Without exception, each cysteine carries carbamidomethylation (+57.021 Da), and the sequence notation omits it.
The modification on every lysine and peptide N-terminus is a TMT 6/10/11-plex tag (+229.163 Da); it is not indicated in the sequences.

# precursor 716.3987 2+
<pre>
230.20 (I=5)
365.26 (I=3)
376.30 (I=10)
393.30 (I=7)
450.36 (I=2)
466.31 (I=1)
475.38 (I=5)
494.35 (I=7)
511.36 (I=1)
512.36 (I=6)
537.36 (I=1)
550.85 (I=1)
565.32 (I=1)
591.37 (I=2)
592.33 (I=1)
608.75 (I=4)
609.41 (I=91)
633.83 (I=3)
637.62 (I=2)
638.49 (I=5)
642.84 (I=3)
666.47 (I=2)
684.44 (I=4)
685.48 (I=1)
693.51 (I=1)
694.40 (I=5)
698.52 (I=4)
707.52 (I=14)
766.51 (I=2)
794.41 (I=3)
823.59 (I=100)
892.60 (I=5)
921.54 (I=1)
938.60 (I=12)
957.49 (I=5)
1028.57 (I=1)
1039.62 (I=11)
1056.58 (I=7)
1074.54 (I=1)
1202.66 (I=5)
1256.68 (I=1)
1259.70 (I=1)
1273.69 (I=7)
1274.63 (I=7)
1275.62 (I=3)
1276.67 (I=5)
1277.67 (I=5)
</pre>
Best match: YTN[Deamidated]GQYVK
Chance of being right: 99%
Could also be: none
Chemical formula: C60[13C]8H104N12[15N]2O19; Calculated mass: 1430.7811 Da; Species: Homo sapiens; Observed mass: 1430.783 Da
Peak identities:
365.26	a1
376.30	y1
393.30	b1
466.31	a2
475.38	y2
494.35	b2
591.37	b3-H2O
609.41	b3
638.49	y3
666.47	b4
707.52	precursor-H2O++
766.51	y4
794.41	b5
823.59	y5
938.60	y6
957.49	b6
1039.62	y7
1056.58	b7

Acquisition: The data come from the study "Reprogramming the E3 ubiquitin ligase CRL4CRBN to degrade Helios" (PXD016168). The biological material was derived from Homo sapiens. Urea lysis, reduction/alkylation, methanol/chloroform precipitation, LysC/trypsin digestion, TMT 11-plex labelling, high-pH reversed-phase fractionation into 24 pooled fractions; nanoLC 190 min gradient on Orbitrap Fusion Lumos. Sample conditions: run type: fraction series; strain: Jurkat; material: cells; health: T-cell acute lymphoblastic leukemia cell line; time: 4 hours; tmt channels: vehicle (DMSO) x3, ALV1 1 µM, ALV2 1 µM; fraction: 9. Enzymatic digestion was performed using trypsin. Acquired on Orbitrap Fusion Lumos with CID. Expect fragment mass errors of up to 0.5 m/z.